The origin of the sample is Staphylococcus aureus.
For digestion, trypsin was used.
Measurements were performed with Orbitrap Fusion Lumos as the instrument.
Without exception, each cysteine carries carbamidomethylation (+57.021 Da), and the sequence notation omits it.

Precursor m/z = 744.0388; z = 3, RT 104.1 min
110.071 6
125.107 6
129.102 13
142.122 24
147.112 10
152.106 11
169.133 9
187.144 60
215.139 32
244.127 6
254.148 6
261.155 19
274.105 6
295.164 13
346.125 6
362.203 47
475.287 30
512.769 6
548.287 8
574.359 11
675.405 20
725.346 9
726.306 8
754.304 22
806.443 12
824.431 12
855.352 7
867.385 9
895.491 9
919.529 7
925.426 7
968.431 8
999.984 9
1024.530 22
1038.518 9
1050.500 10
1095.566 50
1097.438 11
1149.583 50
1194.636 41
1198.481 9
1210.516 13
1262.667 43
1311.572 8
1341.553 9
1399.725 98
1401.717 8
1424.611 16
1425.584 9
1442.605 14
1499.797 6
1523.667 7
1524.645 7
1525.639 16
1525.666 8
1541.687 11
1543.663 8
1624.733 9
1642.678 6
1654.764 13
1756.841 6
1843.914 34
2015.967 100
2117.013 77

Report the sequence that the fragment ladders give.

Taking the precursor at m/z 744.0388 with its charge of 3+, we get a neutral mass of 2229.095 Da.

Starting from water plus a proton (19.018), the y series reads from the C-terminus:
y1 147.112: +128.094 = K
y2 261.155: +114.043 = N
y3 362.203: +101.048 = T
y4 475.287: +113.084 = L/I
y5 574.359: +99.072 = V
y6 675.405: +101.046 = T
y7 806.443: +131.038 = M
y8 919.529: +113.086 = L/I
y10 1149.583: +230.054 = possibly D + D
y11 1262.667: +113.084 = L/I
y12 1399.725: +137.058 = H
y(n) 1843.914: +444.189 = a gap (residues unknown)
y(n) 2015.967: +172.053 = a gap that may be D + G (this step gives no order)
y(n) 2117.013: +101.046 = T
MH+ exceeds the last y ion by 113.09, corresponding to L/I

b ladder as read from the N-terminus, with a proton (1.007) as the base:
b2 215.139: +214.132 = a gap that may be L/I + T (this step gives no order)
b(n) 968.431: +753.292 = a gap (residues unknown)
b(n) 1311.572: +343.141 = a gap (residues unknown)

What the steps support is LT[172.053][444.189]HL[230.054]LMTVLTNK; they leave the rest open. Any L could be I.

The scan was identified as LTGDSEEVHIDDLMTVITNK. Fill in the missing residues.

172.053 = GD (calculated 172.048)
444.189 = SEEV (calculated 444.186)
230.054 = DD (calculated 230.054)
Peptide mass: 2229.083 Da (calculated).

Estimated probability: 0.99
Peaks accounted for: 2015.967 [y18], 1399.725 [y12], 2117.013 [y19], 187.144 [a2], 1149.583 [y10], 362.203 [y3], 1262.667 [y11], 1843.914 [y16], 215.139 [b2], 475.287 [y4], 675.405 [y6], 261.155 [y2], 129.102 [y1-18], 806.443 [y7], 574.359 [y5], 147.112 [y1], 1050.500 [y19-17(2+)], 968.431 [b9], 1311.572 [b12], 919.529 [y8], 346.125 [int SEE], 244.127 [y2-17], 274.105 [int TGD], 254.148 [b3-18], 110.071 [Imm-H]